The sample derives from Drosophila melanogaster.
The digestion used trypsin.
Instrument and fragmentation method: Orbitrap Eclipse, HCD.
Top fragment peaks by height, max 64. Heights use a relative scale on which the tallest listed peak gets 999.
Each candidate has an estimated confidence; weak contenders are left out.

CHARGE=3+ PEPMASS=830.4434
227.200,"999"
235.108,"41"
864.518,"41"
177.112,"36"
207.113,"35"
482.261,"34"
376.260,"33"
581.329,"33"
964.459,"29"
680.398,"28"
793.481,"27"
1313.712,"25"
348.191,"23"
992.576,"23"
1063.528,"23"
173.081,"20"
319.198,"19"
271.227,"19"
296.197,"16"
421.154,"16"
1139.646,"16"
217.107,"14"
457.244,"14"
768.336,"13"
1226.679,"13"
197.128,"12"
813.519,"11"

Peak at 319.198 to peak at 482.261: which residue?
Delta = 163.063; match: tyrosine (Y) (residue mass 163.063).

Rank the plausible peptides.
SFIC[+57.0215]PYPVVLSSFQALVVYTAK (prob. 0.99)

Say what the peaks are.
* 207.113 = a2
* 235.108 = b2
* 296.197 = PVV internal
* 319.198 = y3
* 348.191 = b3
* 421.154 = C[+57.0215]PY internal
* 457.244 = PYPV internal
* 482.261 = y4
* 581.329 = y5
* 680.398 = y6
* 768.336 = b6
* 793.481 = y7
* 864.518 = y8
* 964.459 = b8
* 992.576 = y9
* 1063.528 = b9
* 1139.646 = y10
* 1226.679 = y11
* 1313.712 = y12

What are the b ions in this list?
b2, b3, b6, b8 and b9.